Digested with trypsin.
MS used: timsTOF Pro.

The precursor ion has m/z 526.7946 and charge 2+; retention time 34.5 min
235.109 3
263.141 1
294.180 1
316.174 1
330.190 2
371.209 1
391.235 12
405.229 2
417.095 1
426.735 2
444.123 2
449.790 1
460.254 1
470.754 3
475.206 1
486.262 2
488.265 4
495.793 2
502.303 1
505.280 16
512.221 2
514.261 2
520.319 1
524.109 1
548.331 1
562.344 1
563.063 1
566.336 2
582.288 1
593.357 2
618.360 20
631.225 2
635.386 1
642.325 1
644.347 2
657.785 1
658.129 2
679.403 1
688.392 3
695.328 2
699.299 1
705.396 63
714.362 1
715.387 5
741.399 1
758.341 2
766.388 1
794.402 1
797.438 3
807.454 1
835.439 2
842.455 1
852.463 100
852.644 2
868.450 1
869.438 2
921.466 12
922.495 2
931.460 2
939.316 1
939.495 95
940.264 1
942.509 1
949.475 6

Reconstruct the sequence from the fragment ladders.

Given a precursor m/z of 526.7946 and a charge of 2+, the neutral mass equals 1051.575 Da.

With water plus a proton (19.018) as the starting point, the y ladder from the C-terminus reads:
y2 294.180: +275.162 = tentatively F + K, order unknown
y3 391.235: +97.055 = P
y4 505.280: +114.045 = N
y5 618.360: +113.080 = L/I
y6 705.396: +87.036 = S
y7 852.463: +147.067 = F
y8 939.495: +87.032 = S
End of the y ladder to MH+: 113.09 = L/I

Together the steps give LSFSLNP<gap 275.162>, with each open stretch written as its mass. L is written for L/I.

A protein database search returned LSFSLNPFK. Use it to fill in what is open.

- FK: calculated 275.163, observed 275.162
Its calculated mass is 1051.570 Da, and the precursor gives 1051.575.

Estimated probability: 0.99
Interpreted peaks: internal-SF 235.109 | y(2) 294.180 | y(3) 391.235 | y(7) 2+ 426.735 | y(4) 505.280 | y(5) 618.360 | b(6)-H2O 644.347 | y(6) 705.396 | b(7)-H2O 741.399 | y(7)-NH3 835.439 | y(7) 852.463 | y(8) 939.495